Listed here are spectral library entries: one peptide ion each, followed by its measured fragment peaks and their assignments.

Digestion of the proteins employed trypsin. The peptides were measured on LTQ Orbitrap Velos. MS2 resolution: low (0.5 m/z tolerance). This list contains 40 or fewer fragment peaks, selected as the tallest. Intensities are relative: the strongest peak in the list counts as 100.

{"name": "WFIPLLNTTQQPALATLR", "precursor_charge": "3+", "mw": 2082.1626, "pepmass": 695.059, "peaks": [[306.1, 11, "a2"], [334.2, 27, "b2"], [371.3, 14, "y7 2+ or y3-H2O"], [389.2, 10, "y3"], [447.3, 41, "b3"], [448.2, 12, "b3 13C"], [460.3, 21, "y4"], [534.8, 12, "b9-H2O 2+"], [573.4, 22, "y5"], [600.6, 16, "y11 2+"], [644.5, 16, "y6"], [657.5, 45, "y12 2+"], [663.5, 11], [668.5, 16], [672.0, 43, "b11 2+"], [673.1, 18], [675.6, 18], [676.5, 21], [677.4, 19], [678.4, 11], [681.7, 14], [682.6, 19], [683.6, 22], [685.0, 19], [741.5, 91, "y7"], [742.5, 30, "y7 13C"], [768.4, 10], [770.5, 45, "b6 or y14 2+"], [771.5, 18], [810.1, 19, "y15-H2O 2+"], [812.5, 18, "b14 2+"], [819.1, 100, "y15 2+"], [820.0, 17], [848.2, 11, "b15 2+"], [869.5, 21, "y8"], [870.5, 11, "y8 13C"], [884.4, 14, "b7"], [896.4, 28], [897.5, 13], [1342.8, 11, "b11"]]}
How sure: 99%

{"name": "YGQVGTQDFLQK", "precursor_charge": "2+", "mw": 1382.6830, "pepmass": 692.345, "peaks": [[349.2, 32, "b3"], [420.2, 14, "a4"], [448.3, 23, "b4"], [535.4, 14, "y4"], [555.8, 15], [573.5, 18], [582.5, 11, "y10 2+"], [647.4, 13], [648.4, 22], [650.4, 17, "y5"], [655.6, 12], [658.5, 11], [659.5, 12], [660.6, 19], [661.5, 18], [663.6, 12], [664.6, 12], [665.5, 15], [666.5, 12], [669.8, 39], [670.6, 21], [672.7, 11], [673.5, 40], [674.5, 68], [675.5, 29], [680.2, 11], [682.1, 58], [683.1, 79, "prec-H2O 2+"], [683.9, 32], [778.3, 17, "y6"], [848.5, 15], [849.4, 13], [879.4, 21, "y7"], [913.2, 46], [914.1, 17], [918.4, 17, "y8-H2O"], [936.5, 100, "y8"], [937.4, 46, "y8 13C"], [1035.5, 34, "y9"], [1036.5, 17, "y9 13C"]]}
How sure: 99%

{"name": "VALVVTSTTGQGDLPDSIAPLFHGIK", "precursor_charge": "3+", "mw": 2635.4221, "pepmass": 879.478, "peaks": [[383.3, 12, "b4"], [482.4, 12, "b5"], [565.5, 10, "b6-H2O"], [648.1, 31, "y12 2+"], [704.7, 15, "y13 2+"], [762.2, 10, "y14 2+"], [790.7, 34, "y15 2+"], [791.7, 11], [811.6, 21, "y7"], [812.6, 10, "y7 13C"], [822.9, 13, "y24 3+"], [823.8, 11], [836.5, 16], [854.7, 31, "y16 2+"], [855.7, 14], [857.6, 12], [861.3, 18], [862.3, 22], [864.5, 10, "y8-H2O"], [865.7, 11], [867.9, 29], [933.8, 44, "y18 2+"], [934.7, 17], [981.4, 19], [982.1, 15], [984.3, 40, "y19 2+"], [985.2, 17], [1001.7, 10], [1019.7, 10], [1027.8, 55, "y20 2+"], [1028.7, 26], [1060.8, 10], [1078.3, 100, "y21 2+"], [1079.2, 50], [1127.9, 95, "y22 2+"], [1128.7, 44], [1177.4, 29, "y23 2+"], [1178.3, 16], [1234.0, 10, "y24 2+"], [1294.7, 11, "y12"]]}
How sure: 99%

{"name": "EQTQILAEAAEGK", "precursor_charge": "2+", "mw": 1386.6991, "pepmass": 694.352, "peaks": [[333.2, 9, "y3"], [404.3, 15, "y4"], [451.3, 14, "y9 2+"], [469.2, 24, "b4-H2O"], [475.3, 32, "y5"], [554.4, 12], [565.5, 11], [582.3, 87, "b5-H2O"], [583.3, 20], [600.4, 9, "b5"], [604.3, 41, "y6"], [605.3, 10, "y6 13C"], [632.5, 10], [640.6, 10], [649.4, 14], [650.4, 8], [657.5, 8], [662.5, 8], [663.5, 8], [667.6, 13], [671.6, 14], [675.4, 100, "y7"], [676.5, 86], [677.4, 21], [681.7, 20], [682.5, 22], [683.7, 17], [684.6, 34], [685.5, 16], [743.6, 10], [766.3, 22, "b7-H2O"], [788.4, 79, "y8"], [789.4, 27, "y8 13C"], [895.5, 11, "b8-H2O"], [901.5, 27, "y9"], [902.5, 15, "y9 13C"], [966.6, 18], [967.6, 14], [1037.5, 11, "b10-H2O"], [1130.6, 12, "y11"]]}
How sure: 99%